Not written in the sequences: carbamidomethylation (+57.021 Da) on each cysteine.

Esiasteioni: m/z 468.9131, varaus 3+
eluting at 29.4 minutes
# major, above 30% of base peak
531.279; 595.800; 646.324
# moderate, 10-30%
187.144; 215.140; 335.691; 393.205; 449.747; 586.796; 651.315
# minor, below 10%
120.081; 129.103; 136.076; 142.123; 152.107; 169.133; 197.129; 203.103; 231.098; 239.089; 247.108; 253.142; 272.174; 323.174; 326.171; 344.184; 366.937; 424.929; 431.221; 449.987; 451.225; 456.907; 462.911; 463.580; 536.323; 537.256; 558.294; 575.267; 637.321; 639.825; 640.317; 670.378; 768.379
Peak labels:
y10^2: 595.800
y11^2: 646.324
y9^2: 531.279
y6^2: 335.691
a2: 187.144
y8^2: 449.747
b2: 215.140
y7^2: 393.205
y10-H2O^2: 586.796
b2-H2O: 197.129
prec-H2O^3: 462.911
b3-H2O: 326.171
imm(Y): 136.076
y11-H2O^2: 637.321
y6: 670.378
TQ(deam) internal: 231.098
y7-NH3: 768.379
y11^3: 431.221
b3: 344.184
y2: 272.174
TQ(deam)-CO internal: 203.103
Interpretation: LTQ(deam)YIDGQGRPR
ID confidence: firm, 99%
Elemental formula: C60H97N19O20 | Calculated mass: 1403.7157 Da | Matched intensity: 81% | Neutral mass: 1403.717 Da

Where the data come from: The specimen is from Homo sapiens. Proteolysis: trypsin. These are HCD spectra.